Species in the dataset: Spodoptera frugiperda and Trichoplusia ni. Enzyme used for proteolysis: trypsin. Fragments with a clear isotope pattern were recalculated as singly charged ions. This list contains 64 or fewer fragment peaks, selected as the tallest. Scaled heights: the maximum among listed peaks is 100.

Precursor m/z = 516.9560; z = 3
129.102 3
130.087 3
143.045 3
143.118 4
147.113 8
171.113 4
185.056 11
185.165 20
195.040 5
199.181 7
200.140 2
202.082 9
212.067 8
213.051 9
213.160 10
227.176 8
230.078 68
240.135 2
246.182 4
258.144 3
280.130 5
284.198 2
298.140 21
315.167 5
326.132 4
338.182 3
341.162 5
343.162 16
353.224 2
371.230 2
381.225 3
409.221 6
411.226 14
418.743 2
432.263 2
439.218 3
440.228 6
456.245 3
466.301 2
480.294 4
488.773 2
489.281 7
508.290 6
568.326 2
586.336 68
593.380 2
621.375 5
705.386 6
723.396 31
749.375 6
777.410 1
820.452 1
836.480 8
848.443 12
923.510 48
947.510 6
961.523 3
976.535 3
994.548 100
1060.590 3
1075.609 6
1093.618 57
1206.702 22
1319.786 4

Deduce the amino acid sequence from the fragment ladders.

At charge 3+, a precursor m/z of 516.9560 gives a neutral mass of 1547.846 Da.

Beginning at water plus a proton (19.018), read the y ions from the C-terminus:
y1 147.113: +128.095 = K
y2 246.182: +99.069 = V
y3 432.263: +186.081 = W
y4 489.281: +57.018 = G
y5 586.336: +97.055 = P
y6 723.396: +137.060 = H
y7 836.480: +113.084 = L/I
y8 923.510: +87.030 = S
y9 994.548: +71.038 = A
y10 1093.618: +99.070 = V
y11 1206.702: +113.084 = L/I
y12 1319.786: +113.084 = L/I
Spacing between the final y ion and MH+: 229.07 = possibly D + N (order not shown)

b ions read from the N-terminal end; the starting point is a proton (1.007):
b2 230.078: +229.071 = possibly D + N (order not shown)
b3 343.162: +113.084 = L/I
b4 456.245: +113.083 = L/I
b? 1060.590: +604.345 = an unassigned stretch

From these steps alone: <229.071>LLVASLHPGWVK. L stands for leucine or isoleucine, which have the same mass.

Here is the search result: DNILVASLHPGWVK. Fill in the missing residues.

DN accounts for the 229.071 gap (calc. 229.070).
Calculated mass 1547.846 Da; observed 1547.846 Da.

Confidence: 99%
Ions assigned:
m/z 994.548: y_9
m/z 586.336: y_5
m/z 230.078: b_2
m/z 1093.618: y_10
m/z 923.510: y_8
m/z 723.396: y_6
m/z 1206.702: y_11
m/z 185.165: int(LV-CO)
m/z 343.162: b_3
m/z 213.160: int(LV)
m/z 202.082: a_2
m/z 213.051: b_2-NH3
m/z 147.113: y_1
m/z 836.480: y_7
m/z 212.067: b_2-H2O
m/z 227.176: int(IL)
m/z 489.281: y_4
m/z 199.181: int(IL-CO)
m/z 1075.609: y_10-H2O
m/z 409.221: int(ASLH)
m/z 440.228: int(PGWV)
m/z 341.162: int(PGW)
m/z 315.167: a_3
m/z 1319.786: y_12
m/z 171.113: int(VA)
m/z 326.132: b_3-NH3
m/z 246.182: y_2
m/z 143.118: int(VA-CO)
m/z 130.087: y_1-NH3
m/z 258.144: int(VAS)
m/z 456.245: b_4
m/z 976.535: y_9-H2O
m/z 129.102: y_1-H2O
m/z 1060.590: b_10
m/z 439.218: b_4-NH3
m/z 338.182: int(SLH)
m/z 284.198: int(LVA)
m/z 488.773: y_9-H2O^2
m/z 240.135: int(VAS-H2O)
m/z 418.743: y_7^2
m/z 432.263: y_3
m/z 371.230: int(LVAS)